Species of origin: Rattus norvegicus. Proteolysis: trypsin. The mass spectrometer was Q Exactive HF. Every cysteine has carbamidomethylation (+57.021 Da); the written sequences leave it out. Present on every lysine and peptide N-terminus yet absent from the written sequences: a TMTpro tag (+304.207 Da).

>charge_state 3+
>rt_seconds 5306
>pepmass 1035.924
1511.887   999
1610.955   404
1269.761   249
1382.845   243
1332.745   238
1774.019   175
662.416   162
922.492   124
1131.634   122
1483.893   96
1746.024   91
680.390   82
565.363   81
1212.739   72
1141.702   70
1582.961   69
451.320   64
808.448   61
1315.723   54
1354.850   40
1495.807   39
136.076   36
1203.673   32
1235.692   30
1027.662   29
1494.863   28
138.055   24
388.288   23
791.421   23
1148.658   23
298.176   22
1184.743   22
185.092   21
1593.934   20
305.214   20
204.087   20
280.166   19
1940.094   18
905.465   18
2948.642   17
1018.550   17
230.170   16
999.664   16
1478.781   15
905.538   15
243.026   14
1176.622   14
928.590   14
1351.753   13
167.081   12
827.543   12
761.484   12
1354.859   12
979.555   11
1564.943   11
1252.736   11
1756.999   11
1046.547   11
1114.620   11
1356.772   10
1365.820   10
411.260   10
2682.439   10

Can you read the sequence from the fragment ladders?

Precursor m/z = 1035.924, charge = 3+, neutral mass = 3104.750 Da.

The y ions, taken from the C-terminus, build up from water plus a proton (19.018):
y1 451.320: +432.302 = K(+304.21)
y2 565.363: +114.043 = N
y3 680.390: +115.027 = D
y4 808.448: +128.058 = Q
y5 922.492: +114.044 = N
y7 1148.658: +226.166 = a mass that would fit L/I + L/I
y8 1235.692: +87.034 = S
y9 1332.745: +97.053 = P
y10 1495.807: +163.062 = Y
Step from the final y ion to the whole peptide (MH+): 1609.95 = residues left unassigned

Starting from a proton (1.007), the b series reads from the N-terminus:
b(n) 827.543: +826.536 = residues left unassigned
b(n) 928.590: +101.047 = T
b(n) 1027.662: +99.072 = V
b(n) 1141.702: +114.040 = N
b(n) 1212.739: +71.037 = A
b(n) 1269.761: +57.022 = G
b(n) 1382.845: +113.084 = L/I
b(n) 1511.887: +129.042 = E
b(n) 1610.955: +99.068 = V
b(n) 1774.019: +163.064 = Y

Partial sequence: (826.536 Da)TVNAGLEVYPS(226.166 Da)NQDNK. Any L could be I.

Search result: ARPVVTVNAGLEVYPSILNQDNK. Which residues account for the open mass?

Gap 826.536 -> [TMTpro]-ARPVV (826.535)
Gap 226.166 -> IL (226.168)
Whole peptide: calculated 3104.748 Da, measured 3104.750.

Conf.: high, 99%
Interpreted peaks:
  136.076 Y immonium
  167.081 int. PS-H2O
  185.092 int. PS
  280.166 int. PSI-H2O
  298.176 int. PSI
  305.214 cleaved tag
  411.260 int. PSIL
  451.320 y1
  565.363 y2
  680.390 y3
  791.421 y4-NH3
  808.448 y4
  827.543 b5
  905.465 y5-NH3
  922.492 y5
  928.590 b6
  979.555 b16++
  999.664 a7
  1018.550 y6-NH3
  1027.662 b7
  1131.634 y7-NH3
  1141.702 b8
  1148.658 y7
  1184.743 a9
  1212.739 b9
  1235.692 y8
  1252.736 b10-NH3
  1269.761 b10
  1315.723 y9-NH3
  1332.745 y9
  1354.850 a11
  1365.820 b11-NH3
  1382.845 b11
  1478.781 y10-NH3
  1483.893 a12
  1494.863 b12-NH3
  1495.807 y10
  1511.887 b12
  1582.961 a13
  1593.934 b13-NH3
  1610.955 b13
  1746.024 a14
  1756.999 b14-NH3
  1774.019 b14
  1940.094 b16-H2O